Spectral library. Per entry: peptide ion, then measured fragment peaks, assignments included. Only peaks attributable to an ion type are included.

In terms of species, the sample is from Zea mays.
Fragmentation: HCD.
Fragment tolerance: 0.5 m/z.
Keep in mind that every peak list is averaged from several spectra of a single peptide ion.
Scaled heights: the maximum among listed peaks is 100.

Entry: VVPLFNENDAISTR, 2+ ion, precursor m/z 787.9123
1166.7,100% "y10+"
689.1,51% "y12++"
1019.6,44% "y9+"
1167.6,43% "y10+ M+1"
1376.8,26% "y12+"
776.5,24% "y7+"
547.4,24% "y5+"
905.5,20% "y8+"
363.3,19% "y3+"
1377.9,14% "y12+ M+1"
1279.7,14% "y11+"
1020.5,13% "y9+ M+1"
1149.6,8% "y10-NH3+"
1280.7,7% "y11+ M+1"
476.3,7% "y4+"
906.6,6% "y8+ M+1"
1150.6,3% "y10-NH3+ M+1"
259.3,2% "y2-NH3+"
Estimated probability: 99%

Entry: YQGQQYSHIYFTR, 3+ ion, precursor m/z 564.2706
136.0,100% "immonium Y"
700.6,43% "y11++"
586.4,37% "y4+"
923.6,28% "y7+"
699.5,23% "y5+"
1086.6,20% "y8+"
836.5,17% "y6+"
292.2,13% "b2+"
924.5,12% "y7+ M+1"
587.4,11% "y4+ M+1"
423.3,11% "y3+"
275.1,9% "b2-NH3+"
1214.7,9% "y9+"
175.1,8% "y1+"
418.9,8% "y6++"
1215.7,6% "y9+ M+1"
462.4,6% "y7++"
406.3,3% "y3-NH3+"
607.9,3% "y9++"
424.3,3% "y3+ M+1"
264.3,3% "a2+"
Estimated probability: 99%

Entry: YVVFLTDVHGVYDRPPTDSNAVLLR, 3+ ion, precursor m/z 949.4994
1113.4,100% "y20++"
1243.5,66% "y22++"
1005.4,62% "y18++"
1170.0,60% "y21++"
263.2,47% "b2+"
1293.0,47% "y23++"
955.5,44% "y17++"
235.2,40% "a2+"
1062.8,38% "y19++"
887.0,38% "y16++"
772.5,35% "y7+"
136.0,34% "immonium Y"
862.2,30% "y23+++"
887.6,29% "y8+"
670.1,26% "y12++"
362.3,22% "b3+"
829.3,21% "y22+++"
809.2,19% "y14++"
742.6,18% "y20+++"
1182.7,18% "y11+"
175.2,16% "y1+"
780.3,13% "y21+++"
637.6,12% "y17+++"
773.5,12% "y7+ M+1"
157.1,12% "y1-H2O+"
509.4,11% "b4+"
594.4,11% "a5+"
Estimated probability: 99%

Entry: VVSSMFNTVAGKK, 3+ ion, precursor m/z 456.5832
171.2,100% "a2+"
864.6,58% "y8+"
717.5,46% "y7+"
403.3,45% "y4+"
147.1,31% "y1+"
199.2,27% "b2+"
603.5,23% "y6+"
332.3,21% "y3+"
502.4,20% "y5+"
585.5,20% "y11++ or y6-H2O+"
865.6,17% "y8+ M+1"
995.6,16% "y9+"
847.6,13% "y8-NH3+"
700.5,12% "y7-NH3+"
257.2,12% "y2-H2O+"
718.5,12% "y7+ M+1"
275.2,10% "y2+"
699.5,9% "y7-H2O+"
846.6,9% "y8-H2O+"
498.4,8% "y9++"
1082.6,7% "y10+"
326.2,7% "b6++"
433.0,7% "y8++"
404.3,7% "y4+ M+1"
541.9,6% "y10++"
996.6,5% "y9+ M+1"
604.4,5% "y6+ M+1"
503.4,4% "y5+ M+1"
386.3,4% "y4-NH3+"
315.3,4% "y3-NH3+"
Estimated probability: 99%

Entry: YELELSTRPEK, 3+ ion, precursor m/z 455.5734
136.0,100% "immonium Y"
717.5,40% "y6+"
830.6,39% "y7+"
265.1,30% "a2+ or y4++"
959.6,16% "y8+"
147.1,12% "y1+ or b2++"
831.5,12% "y7+ M+1"
630.5,10% "y5+"
293.2,10% "b2+"
471.4,9% "y8-H2O++"
718.5,9% "y6+ M+1"
415.9,7% "y7++"
373.3,6% "y3+"
813.5,5% "y7-NH3+"
960.6,5% "y8+ M+1"
941.6,5% "y8-H2O+"
529.4,4% "y4+"
812.6,3% "y7-H2O+"
480.4,3% "y8++"
631.4,3% "y5+ M+1"
258.2,2% "y2-H2O+"
Estimated probability: 99%